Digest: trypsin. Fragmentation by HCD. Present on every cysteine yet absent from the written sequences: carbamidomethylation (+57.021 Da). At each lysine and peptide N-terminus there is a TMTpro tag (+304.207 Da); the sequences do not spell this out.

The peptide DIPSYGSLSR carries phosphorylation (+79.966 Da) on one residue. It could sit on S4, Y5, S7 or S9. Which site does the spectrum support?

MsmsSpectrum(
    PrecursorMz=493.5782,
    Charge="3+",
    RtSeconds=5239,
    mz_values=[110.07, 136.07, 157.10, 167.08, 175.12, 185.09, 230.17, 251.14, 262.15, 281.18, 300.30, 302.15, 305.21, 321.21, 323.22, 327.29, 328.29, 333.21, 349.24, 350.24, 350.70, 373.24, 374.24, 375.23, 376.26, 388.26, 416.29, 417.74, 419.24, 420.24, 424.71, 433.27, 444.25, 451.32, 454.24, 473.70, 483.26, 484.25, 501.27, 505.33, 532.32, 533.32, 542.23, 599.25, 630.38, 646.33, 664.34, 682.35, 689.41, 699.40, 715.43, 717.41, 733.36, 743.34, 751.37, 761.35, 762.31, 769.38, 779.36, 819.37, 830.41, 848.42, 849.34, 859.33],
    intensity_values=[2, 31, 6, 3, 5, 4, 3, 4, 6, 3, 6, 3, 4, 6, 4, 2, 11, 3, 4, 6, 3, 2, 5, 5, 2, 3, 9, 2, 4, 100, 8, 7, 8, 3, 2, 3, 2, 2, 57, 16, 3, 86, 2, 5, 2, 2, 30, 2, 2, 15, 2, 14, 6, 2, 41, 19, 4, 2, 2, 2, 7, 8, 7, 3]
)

The modification is on S7: DIPSYGS(ph)LSR. Modification at S7 explains y4+ at 542.23 and y5+ at 599.25; modification at Y5 does not. When tested against y2+ at 262.15 and y3+ at 375.23, the placement at S7 holds and the placement at S9 does not. Ion evidence (y5+ at 599.25, b4+ at 717.41 and y6+ at 762.31) fits S7, not S4.

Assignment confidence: almost certain, 99%
Peak identities: {"136.07": "Imm-Y", "157.10": "internal PS-CO", "167.08": "internal PS-H2O", "175.12": "y1+", "185.09": "internal PS", "251.14": "y5-H3PO4++", "262.15": "y2+", "305.21": "cleaved tag", "375.23": "y3+", "420.24": "b1+", "424.71": "y8-H3PO4++", "444.25": "y4-H3PO4+", "473.70": "y8++", "501.27": "y5-H3PO4+", "505.33": "a2+", "533.32": "b2+", "542.23": "y4+", "599.25": "y5+", "630.38": "b3+", "664.34": "y6-H3PO4+", "689.41": "a4+", "699.40": "b4-H2O+", "717.41": "b4+", "751.37": "y7-H3PO4+", "762.31": "y6+", "848.42": "y8-H3PO4+", "849.34": "y7+"}